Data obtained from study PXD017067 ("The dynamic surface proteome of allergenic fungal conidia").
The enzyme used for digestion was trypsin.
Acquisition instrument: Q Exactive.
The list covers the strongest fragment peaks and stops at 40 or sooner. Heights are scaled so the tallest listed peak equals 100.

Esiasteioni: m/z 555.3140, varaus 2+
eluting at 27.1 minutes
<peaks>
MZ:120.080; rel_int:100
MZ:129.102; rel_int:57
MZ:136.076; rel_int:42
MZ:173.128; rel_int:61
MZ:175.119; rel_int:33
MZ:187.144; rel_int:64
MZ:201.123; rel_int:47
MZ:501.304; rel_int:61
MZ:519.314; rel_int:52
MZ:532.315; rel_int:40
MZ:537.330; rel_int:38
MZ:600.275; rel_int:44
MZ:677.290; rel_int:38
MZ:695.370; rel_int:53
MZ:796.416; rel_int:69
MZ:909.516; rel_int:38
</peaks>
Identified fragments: y5 (532.315) | y6 +Y (695.370) | y7 +T (796.416) | b2 +VT (201.123) | y1-H2O (129.102) | a2 (173.128) | immonium Y (136.076)
Rank 1: VTITYNGITK
ID confidence: fairly confident, 90%
Modifications: none; Error: +0.6 ppm; Explained intensity: 44%; Bond coverage: 4 of 9; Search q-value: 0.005; Protein: Allergen Asp f 7 (AFUA_4G06670, O42799); Protein positions: 219-228; Precursor neutral mass: 1108.613 Da; Specificity: one end was not made by the enzyme; Stretches of unproven order: V1-T2, N6-K10